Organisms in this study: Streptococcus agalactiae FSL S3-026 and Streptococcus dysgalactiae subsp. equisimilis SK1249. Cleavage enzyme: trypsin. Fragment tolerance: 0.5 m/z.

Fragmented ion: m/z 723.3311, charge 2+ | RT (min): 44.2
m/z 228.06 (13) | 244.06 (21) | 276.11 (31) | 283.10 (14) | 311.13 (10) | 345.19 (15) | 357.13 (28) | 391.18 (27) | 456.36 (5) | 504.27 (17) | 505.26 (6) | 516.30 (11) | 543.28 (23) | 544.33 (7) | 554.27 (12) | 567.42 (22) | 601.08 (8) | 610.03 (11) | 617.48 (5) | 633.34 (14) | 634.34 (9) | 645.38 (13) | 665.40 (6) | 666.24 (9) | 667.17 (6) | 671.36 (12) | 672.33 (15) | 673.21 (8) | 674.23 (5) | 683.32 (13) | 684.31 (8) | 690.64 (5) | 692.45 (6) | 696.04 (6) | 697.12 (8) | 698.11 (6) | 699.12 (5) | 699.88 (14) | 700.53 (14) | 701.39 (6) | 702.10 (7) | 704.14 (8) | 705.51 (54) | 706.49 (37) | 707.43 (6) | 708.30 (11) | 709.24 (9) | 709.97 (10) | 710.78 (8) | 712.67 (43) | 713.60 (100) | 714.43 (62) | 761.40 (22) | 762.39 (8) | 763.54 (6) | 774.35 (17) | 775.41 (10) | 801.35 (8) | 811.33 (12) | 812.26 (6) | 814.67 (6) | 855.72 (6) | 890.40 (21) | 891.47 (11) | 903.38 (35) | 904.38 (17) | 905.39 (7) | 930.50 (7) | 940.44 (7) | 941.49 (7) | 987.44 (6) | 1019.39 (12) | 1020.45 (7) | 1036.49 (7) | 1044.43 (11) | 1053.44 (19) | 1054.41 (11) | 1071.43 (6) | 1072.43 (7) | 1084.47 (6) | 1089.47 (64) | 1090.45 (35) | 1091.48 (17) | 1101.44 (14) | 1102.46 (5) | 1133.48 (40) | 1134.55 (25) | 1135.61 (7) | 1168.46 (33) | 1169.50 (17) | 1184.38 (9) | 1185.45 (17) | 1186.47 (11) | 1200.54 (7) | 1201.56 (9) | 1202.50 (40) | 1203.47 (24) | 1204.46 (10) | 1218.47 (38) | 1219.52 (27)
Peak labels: 244.06 y2 | 345.19 y3 | 516.30 y5 | 645.38 y6 | 774.35 y7 | 903.38 y8 | 1089.47 y9 | 1218.47 y10 | 610.03 y10^2 | 228.06 b2 | 357.13 b3 | 543.28 b4 | 672.33 b5 | 801.35 b6 | 930.50 b7 | 1044.43 b8 | 1101.44 b9 | 1202.50 b10 | 1071.43 y9-H2O | 1072.43 y9-NH3 | 1200.54 y10-H2O | 1084.47 b9-NH3 | 1184.38 b10-H2O | 1185.45 b10-NH3 | 544.33 b4 iso1 | 673.21 b5 iso1 | 775.41 y7 iso1 | 904.38 y8 iso1 | 1090.45 y9 iso1 | 1102.46 b9 iso1 | 1186.47 b10-NH3 iso1 | 1203.47 b10 iso1 | 1219.52 y10 iso1
Match: NLEWEEENGTPK
Estimated probability: 99%
Other contenders: -
Calculated mass: 1444.6470 Da; Explained intensity: 37%; Bonds covered: 9 of 11; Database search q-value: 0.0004; Measured neutral mass: 1444.648 Da